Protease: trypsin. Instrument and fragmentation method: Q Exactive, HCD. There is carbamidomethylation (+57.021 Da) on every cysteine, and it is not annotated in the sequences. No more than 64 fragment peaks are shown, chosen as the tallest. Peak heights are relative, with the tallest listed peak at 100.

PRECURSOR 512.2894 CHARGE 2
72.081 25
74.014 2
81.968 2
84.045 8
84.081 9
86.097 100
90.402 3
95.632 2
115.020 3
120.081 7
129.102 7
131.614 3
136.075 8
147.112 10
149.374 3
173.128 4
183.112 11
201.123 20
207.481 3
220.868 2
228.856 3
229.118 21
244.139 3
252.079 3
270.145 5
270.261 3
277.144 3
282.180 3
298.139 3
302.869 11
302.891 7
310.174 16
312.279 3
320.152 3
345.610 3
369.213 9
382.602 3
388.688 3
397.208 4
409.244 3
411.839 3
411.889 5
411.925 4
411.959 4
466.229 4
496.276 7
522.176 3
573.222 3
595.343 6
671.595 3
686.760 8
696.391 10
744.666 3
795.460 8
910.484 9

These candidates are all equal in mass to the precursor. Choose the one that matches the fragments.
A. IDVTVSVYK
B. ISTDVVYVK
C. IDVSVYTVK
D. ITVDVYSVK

Answer: A

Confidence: very high, 99%
Peaks accounted for: 86.097 = Imm-L/I, 72.081 = Imm-V, 229.118 = b2, 201.123 = a2, 310.174 = y2, 696.391 = y6, 147.112 = y1, 910.484 = y8, 84.081 = Imm-K-NH3, 795.460 = y7, 136.075 = Imm-Y, 496.276 = y4, 129.102 = y1-H2O, 595.343 = y5, 409.244 = y3